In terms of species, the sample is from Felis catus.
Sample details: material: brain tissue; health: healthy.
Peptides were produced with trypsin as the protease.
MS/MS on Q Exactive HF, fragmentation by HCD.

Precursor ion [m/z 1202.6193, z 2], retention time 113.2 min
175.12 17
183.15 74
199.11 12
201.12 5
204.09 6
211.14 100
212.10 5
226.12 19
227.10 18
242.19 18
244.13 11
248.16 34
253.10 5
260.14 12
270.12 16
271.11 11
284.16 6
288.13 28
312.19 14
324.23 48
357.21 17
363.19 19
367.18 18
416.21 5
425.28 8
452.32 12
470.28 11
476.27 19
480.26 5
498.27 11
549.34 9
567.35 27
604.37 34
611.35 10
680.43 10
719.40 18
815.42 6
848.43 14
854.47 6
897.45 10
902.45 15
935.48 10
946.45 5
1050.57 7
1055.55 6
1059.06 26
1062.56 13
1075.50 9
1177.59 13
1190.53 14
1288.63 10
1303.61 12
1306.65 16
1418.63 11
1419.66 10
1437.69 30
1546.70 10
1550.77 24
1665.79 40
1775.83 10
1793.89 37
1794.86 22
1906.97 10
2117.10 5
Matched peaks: 183.15 (int(PI-CO)) | 199.11 (int(TP)) | 211.14 (int(PI)) | 242.19 (int(IK)) | 244.13 (int(KD)) | 248.16 (y_2) | 260.14 (a_2) | 270.12 (b_2-H2O) | 288.13 (b_2) | 312.19 (int(TPI)) | 324.23 (int(PII)) | 357.21 (int(IKD)) | 363.19 (y_3) | 367.18 (b_3-H2O) | 452.32 (int(PIIK)) | 476.27 (y_4) | 480.26 (b_4-H2O) | 498.27 (b_4) | 567.35 (int(PIIKD)) | 604.37 (y_5) | 611.35 (b_5) | 719.40 (y_6) | 848.43 (y_7) | 854.47 (b_7) | 897.45 (y_15++) | 1059.06 (y_18++) | 1062.56 (y_9) | 1177.59 (y_10) | 1288.63 (y_11-H2O) | 1306.65 (y_11) | 1419.66 (y_12-H2O) | 1437.69 (y_12) | 1550.77 (y_13) | 1665.79 (y_14) | 1793.89 (y_15) | 1906.97 (y_16) | 2117.10 (y_18)
What it could be:
1) WTPIIKDIMEDTIEDKLDTK: 99%
Elemental formula: C107H174N24O36S | Theoretical neutral mass: 2403.2243 Da | Precursor mass error: -0.1 ppm | Backbone bonds with an ion: 15 of 19